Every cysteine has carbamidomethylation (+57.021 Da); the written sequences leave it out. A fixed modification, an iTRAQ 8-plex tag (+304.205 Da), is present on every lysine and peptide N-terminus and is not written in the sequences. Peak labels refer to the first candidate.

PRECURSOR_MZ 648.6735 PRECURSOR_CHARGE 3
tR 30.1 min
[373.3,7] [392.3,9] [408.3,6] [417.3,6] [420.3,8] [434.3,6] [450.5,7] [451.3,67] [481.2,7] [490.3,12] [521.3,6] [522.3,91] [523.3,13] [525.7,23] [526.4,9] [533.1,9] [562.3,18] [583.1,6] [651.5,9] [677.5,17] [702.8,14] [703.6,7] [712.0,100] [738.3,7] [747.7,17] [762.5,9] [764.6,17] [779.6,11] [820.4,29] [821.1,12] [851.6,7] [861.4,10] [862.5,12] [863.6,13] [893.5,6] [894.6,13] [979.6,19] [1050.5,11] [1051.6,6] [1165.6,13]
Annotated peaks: b11^2 = 712.0; y2 = 522.3; y1 = 451.3; b8^2 = 525.7; b7 = 979.6; b3 = 562.3; b12^2 = 747.7; b5 = 764.6; b4 = 677.5; y2 iso1 = 523.3; b9 = 1165.6; y5 = 894.6; b7^2 = 490.3; y4 = 779.6; b8 = 1050.5; y4-NH3 = 762.5; y3 = 651.5; b1 = 392.3; b6 = 851.6; b12-H2O^2 = 738.3; b6-H2O^2 = 417.3; b8 iso1 = 1051.6; y1-NH3 = 434.3
First choice: SGIDSSQADQEAK (confidence 0.99)
Chemical formula: C66[13C]14H134N22[15N]2O31 | Explained intensity: 75% | Bond coverage: 11 of 12 | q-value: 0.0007 | Precursor neutral mass: 1942.999 Da | Order taken from the database: G2-I3

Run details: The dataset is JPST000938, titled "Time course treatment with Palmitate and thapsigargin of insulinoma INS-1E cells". Taxonomy: Rattus rattus. Conditions of this sample: material: INS-1E insulinoma cells; strain: INS-1E. Digestion of the proteins employed trypsin. Acquisition details: instrument LTQ Orbitrap Velos, fragmentation CID. Fragments were measured at unit resolution, so match them within 0.5 m/z.